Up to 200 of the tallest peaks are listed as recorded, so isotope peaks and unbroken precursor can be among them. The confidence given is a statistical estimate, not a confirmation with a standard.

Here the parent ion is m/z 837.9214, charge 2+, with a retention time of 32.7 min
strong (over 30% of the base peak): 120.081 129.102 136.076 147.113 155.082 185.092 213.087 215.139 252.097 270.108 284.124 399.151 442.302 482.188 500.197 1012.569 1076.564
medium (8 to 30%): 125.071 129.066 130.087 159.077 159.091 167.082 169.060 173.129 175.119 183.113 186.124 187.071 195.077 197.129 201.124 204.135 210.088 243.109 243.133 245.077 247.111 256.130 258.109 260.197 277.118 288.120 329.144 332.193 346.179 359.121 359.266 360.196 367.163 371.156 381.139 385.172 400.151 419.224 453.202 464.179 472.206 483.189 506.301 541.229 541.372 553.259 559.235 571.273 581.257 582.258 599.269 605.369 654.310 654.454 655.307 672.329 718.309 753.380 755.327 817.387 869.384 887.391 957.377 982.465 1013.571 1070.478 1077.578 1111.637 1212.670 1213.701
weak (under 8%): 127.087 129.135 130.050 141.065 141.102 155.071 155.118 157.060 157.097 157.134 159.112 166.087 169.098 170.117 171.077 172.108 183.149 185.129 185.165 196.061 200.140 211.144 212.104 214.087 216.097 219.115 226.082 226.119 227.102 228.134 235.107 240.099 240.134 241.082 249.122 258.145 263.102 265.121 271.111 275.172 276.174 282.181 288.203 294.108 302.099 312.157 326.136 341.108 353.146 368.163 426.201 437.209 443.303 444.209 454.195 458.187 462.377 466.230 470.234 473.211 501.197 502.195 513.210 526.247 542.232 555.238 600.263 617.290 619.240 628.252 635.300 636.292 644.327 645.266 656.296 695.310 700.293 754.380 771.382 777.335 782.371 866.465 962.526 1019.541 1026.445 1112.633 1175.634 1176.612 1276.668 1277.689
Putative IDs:
1. DPGETVGGDEIVM(ox)VIK, 99%
PTMs: oxidation on M13 | Elemental formula: C71H119N17O27S | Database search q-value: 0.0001 | Organism: Homo sapiens | Observed mass: 1673.828 Da | Residues the ladder does not order: D1-P2, D9-E10
What each peak is:
b2: 213.09
b3: 270.11
a2: 185.09
PGE internal: 284.12
b5-H2O: 482.19
y10-CH4SO: 1012.57
y1: 147.11
b4: 399.15
y10: 1076.56
y1-H2O: 129.10
b3-H2O: 252.10
y4-CH4SO: 442.30
b5: 500.20
y2: 260.20
a6: 571.27
y1-NH3: 130.09
a5: 472.21
y5: 605.37
a4: 371.16
y4: 506.30
y11-CH4SO: 1111.64
y10-CH4SO M+1: 1013.57
GGDE internal: 359.12
y3: 359.27
b6-H2O: 581.26
b6: 599.27
PGET internal: 385.17
b2-H2O: 195.08
b5-H2O M+1: 483.19
y5-CH4SO: 541.37
VM(ox)V internal: 346.18
VGGD internal: 329.14
IVM(ox) internal: 360.20
GET internal: 288.12
b4-H2O: 381.14
y6-CH4SO: 654.45
b10: 957.38
b6-H2O M+1: 582.26
b4 M+1: 400.15
y12: 1276.67
a5 M+1: 473.21
b7: 656.30
y9: 1019.54
y8: 962.53
y11: 1175.63
GDE internal: 302.10
y4-CH4SO M+1: 443.30
y11-CH4SO M+1: 1112.63
TVG-H2O internal: 240.13
b3 M+1: 271.11
b5 M+1: 501.20
TVG internal: 258.15

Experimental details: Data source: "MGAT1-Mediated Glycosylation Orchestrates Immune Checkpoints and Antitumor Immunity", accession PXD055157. The sample comes from Homo sapiens. Recorded for this sample: strain: MDA-MB-468; material: cell lysate; extract: anti-Flag immunopurification, on-bead digest. Proteolysis was carried out with trypsin. Instrument = Q Exactive Plus; fragmentation = HCD.